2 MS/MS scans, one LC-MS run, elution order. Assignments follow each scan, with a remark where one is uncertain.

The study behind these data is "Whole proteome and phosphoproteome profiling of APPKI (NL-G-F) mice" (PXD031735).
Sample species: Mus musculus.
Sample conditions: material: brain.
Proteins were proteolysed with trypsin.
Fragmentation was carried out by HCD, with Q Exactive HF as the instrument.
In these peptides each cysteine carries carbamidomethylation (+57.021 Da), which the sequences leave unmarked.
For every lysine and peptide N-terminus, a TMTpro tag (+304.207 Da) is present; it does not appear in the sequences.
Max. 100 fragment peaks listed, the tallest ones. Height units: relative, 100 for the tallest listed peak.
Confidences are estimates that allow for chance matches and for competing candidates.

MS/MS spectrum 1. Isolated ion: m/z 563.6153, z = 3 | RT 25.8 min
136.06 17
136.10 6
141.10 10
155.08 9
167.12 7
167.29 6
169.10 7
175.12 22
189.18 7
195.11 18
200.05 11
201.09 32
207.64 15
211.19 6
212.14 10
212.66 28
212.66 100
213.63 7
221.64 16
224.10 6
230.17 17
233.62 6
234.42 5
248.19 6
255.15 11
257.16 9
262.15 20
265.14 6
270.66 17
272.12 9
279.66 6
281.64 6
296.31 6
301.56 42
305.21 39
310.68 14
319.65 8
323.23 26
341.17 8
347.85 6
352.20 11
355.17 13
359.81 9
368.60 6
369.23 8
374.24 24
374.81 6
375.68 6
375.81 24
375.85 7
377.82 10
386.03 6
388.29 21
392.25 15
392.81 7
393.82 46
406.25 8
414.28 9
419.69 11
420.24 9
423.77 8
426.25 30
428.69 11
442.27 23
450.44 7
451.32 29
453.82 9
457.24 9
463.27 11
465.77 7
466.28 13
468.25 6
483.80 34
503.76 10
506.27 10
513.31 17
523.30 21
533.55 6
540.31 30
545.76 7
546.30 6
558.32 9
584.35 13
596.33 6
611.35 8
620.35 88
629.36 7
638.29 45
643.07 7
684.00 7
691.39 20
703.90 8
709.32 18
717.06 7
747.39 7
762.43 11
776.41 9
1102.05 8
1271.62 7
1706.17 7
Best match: S(ph)PSAEAAAPPPGPR
ID confidence: 0.85
Next best: SPS(ph)AEAAAPPPGPR (prob. 0.15)
Localization is not certain.
Formula: C64[13C]7H115N18[15N]2O25P; Theoretical neutral mass: 1687.8255 Da; From protein: G protein-regulated inducer of neurite outgrowth 1 (Gprin1, Q3UNH4); Species: Mus musculus; Order not shown by the fragments: S1-A6, P11-P13
Marked peaks for the leading candidate:
* 175.12 = y1
* 213.63 = y4(2+)
* 255.15 = y2-NH3
* 262.15 = y5(2+)
* 272.12 = internal-AEA
* 305.21 = cleaved tag
* 310.68 = y6(2+)
* 426.25 = y4
* 506.27 = y5-NH3
* 523.30 = y5
* 558.32 = b3-H3PO4
* 620.35 = y6
* 629.36 = b4-H3PO4
* 638.29 = b3-H2O
* 691.39 = y7
* 709.32 = b4-H2O
* 762.43 = y8

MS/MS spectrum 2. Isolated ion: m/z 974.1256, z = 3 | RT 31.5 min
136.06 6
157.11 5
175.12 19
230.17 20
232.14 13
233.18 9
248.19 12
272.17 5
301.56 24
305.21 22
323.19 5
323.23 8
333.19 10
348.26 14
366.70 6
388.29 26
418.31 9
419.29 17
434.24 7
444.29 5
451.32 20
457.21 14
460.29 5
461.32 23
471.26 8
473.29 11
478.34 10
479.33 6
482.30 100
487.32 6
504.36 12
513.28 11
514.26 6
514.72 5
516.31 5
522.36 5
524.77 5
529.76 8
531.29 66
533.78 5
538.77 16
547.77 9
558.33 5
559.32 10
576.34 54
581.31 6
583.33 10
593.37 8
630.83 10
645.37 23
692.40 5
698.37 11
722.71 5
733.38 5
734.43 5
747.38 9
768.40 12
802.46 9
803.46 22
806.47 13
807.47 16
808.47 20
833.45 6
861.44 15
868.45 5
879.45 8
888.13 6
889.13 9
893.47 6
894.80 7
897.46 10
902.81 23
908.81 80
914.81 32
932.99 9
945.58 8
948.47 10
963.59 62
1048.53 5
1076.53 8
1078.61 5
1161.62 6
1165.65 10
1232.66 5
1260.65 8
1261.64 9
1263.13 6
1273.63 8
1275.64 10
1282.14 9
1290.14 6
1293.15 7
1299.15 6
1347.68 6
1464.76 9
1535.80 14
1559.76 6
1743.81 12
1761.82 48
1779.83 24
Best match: RDS(ph)SESQLAS(ph)TESDKPTTGR
ID confidence: 0.50
Next best: RDS(ph)SESQLAST(ph)ESDKPTTGR (prob. 0.25); RDSSES(ph)QLAS(ph)TESDKPTTGR (prob. 0.10); RDSS(ph)ESQLAS(ph)TESDKPTTGR (prob. 0.05)
Localization is not certain.
From protein: Protein ARK2N (Ark2n, Q8BH50); Species: Mus musculus
Marked peaks for the leading candidate:
* 157.11 = y1-H2O
* 175.12 = y1
* 232.14 = y2
* 305.21 = cleaved tag
* 323.19 = b3-H3PO4(2+)
* 333.19 = y3
* 366.70 = b4-H3PO4(2+)
* 434.24 = y4
* 461.32 = b1
* 473.29 = y6-H2O(2+)
* 482.30 = y6(2+)
* 513.28 = y5-H2O
* 514.26 = y5-NH3
* 514.72 = b6-H2O(2+)
* 531.29 = y5
* 538.77 = b7-H3PO4(2+)
* 558.33 = b2-H2O
* 559.32 = b2-NH3
* 576.34 = b2
* 583.33 = y8(2+)
* 630.83 = b9-H3PO4(2+)
* 645.37 = b3-H3PO4
* 698.37 = y10(2+)
* 768.40 = y12-H3PO4(2+)
* 861.44 = b5-H3PO4
* 945.58 = y6-H2O
* 948.47 = b6-H3PO4
* 963.59 = y6
* 1076.53 = b7-H3PO4
* 1078.61 = y7
* 1165.65 = y8
* 1260.65 = b9-H3PO4
* 1464.76 = y11-H3PO4
* 1535.80 = y12-H3PO4